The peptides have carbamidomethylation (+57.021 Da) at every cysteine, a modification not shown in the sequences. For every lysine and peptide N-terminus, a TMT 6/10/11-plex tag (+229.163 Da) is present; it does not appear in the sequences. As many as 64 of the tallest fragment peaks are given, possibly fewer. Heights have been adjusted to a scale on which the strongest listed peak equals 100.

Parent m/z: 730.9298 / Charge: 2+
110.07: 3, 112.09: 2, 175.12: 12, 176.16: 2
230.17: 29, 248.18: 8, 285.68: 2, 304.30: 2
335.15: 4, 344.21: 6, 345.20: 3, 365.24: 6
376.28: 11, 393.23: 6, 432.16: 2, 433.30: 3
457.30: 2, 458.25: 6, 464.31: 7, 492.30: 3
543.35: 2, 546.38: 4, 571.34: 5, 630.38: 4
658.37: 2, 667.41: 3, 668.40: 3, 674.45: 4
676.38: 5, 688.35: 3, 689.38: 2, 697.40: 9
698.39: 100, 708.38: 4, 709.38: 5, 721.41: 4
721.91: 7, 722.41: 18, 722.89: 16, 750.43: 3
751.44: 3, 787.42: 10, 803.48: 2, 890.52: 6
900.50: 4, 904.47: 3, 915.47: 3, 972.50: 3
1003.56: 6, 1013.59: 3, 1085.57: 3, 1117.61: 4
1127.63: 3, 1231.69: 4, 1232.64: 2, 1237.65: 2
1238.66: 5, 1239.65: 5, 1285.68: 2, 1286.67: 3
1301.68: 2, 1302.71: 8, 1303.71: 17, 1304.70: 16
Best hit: NNLSEQGLK, secure, 99%
Mods: only the fixed ones | Monoisotopic mass: 1459.8400 Da | Error: +3.4 ppm | Explained intensity: 30% | Backbone bonds with an ion: 8 of 8 | Protein match: Poly [ADP-ribose] polymerase (Parp10, A0A8I6AH37) | Protein's organism: Rattus norvegicus | Neutral mass: 1459.845 Da | Stretches of unproven order: none
Marked peaks:
  376.28 y1
  546.38 y3
  674.45 y4
  803.48 y5
  890.52 y6
  344.21 b1
  458.25 b2
  571.34 b3
  658.37 b4
  787.42 b5
  915.47 b6
  972.50 b7
  1085.57 b8
  393.23 y5-H2O++
  543.35 a3
  630.38 a4
  721.91 prec-H2O++
  722.41 prec-NH3++
  230.17 whole tag

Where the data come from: Sampled organism(s): Rattus norvegicus. Experimental condition: material: adenohypophysis; multiplexed conditions: negative control and GnRH (gonadorelin) treated. Proteolytic enzyme: trypsin. Acquisition: HCD on Q Exactive HF.